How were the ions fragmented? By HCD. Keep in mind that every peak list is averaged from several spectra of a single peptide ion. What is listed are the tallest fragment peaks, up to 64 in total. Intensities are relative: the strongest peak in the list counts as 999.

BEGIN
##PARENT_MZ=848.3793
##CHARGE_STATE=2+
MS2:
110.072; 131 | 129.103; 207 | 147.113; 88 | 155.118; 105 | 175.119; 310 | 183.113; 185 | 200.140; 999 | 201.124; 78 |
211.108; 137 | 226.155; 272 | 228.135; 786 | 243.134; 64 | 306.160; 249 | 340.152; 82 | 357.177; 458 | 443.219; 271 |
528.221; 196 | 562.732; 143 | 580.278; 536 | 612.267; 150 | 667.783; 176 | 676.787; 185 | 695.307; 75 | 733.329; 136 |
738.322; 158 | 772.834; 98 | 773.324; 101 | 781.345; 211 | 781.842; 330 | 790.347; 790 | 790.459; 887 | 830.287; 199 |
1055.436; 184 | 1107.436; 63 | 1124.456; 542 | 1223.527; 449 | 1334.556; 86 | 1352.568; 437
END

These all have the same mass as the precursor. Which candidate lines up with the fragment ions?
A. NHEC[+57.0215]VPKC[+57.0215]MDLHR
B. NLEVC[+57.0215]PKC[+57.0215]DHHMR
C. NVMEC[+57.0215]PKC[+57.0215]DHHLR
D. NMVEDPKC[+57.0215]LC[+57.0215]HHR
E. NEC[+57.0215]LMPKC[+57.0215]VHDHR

Result: B, NLEVC[+57.0215]PKC[+57.0215]DHHMR.

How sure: 99%
Fragment annotation: 175.119: y1, 306.160: y2, 443.219: y3, 580.278: y4, 695.307: y5, 228.135: b2, 357.177: b3, 211.108: b2-NH3, 340.152: b3-NH3, 200.140: a2, 226.155: internal PK, 243.134: internal LE, 110.072: immonium H